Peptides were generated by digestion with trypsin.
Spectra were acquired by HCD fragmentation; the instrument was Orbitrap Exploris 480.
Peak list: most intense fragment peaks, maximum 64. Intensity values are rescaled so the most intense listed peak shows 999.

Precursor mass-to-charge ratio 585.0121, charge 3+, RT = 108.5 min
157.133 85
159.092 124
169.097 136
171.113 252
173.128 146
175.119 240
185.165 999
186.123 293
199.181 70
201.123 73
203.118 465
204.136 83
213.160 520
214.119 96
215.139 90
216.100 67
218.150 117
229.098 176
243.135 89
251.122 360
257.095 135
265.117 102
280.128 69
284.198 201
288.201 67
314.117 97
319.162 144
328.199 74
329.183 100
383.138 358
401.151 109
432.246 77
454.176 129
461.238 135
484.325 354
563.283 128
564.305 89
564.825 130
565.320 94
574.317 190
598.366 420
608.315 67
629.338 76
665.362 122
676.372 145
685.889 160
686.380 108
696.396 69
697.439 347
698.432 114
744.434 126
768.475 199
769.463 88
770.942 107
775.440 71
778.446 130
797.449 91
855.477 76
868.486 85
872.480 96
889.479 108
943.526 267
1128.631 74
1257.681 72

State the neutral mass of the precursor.
1752.014 Da, i.e. (m/z − 1.00728) × 3.

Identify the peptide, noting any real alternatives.
- LVAVLEK(+57.02)AQAVLDQAK | fairly confident, 90%

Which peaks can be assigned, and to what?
{"a2": 185.165, "y2-NH3": 201.123, "b2": 213.160, "y2": 218.150, "b3": 284.198, "y6-H2O²⁺": 328.199, "y3-NH3": 329.183, "y4": 461.238, "y10²⁺": 564.825, "y5": 574.317, "y11²⁺": 629.338, "y12²⁺": 685.889, "y7": 744.434, "y14²⁺": 770.942, "y8": 872.480, "y9": 943.526, "y10": 1128.631, "y11": 1257.681}

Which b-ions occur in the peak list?
b2 and b3.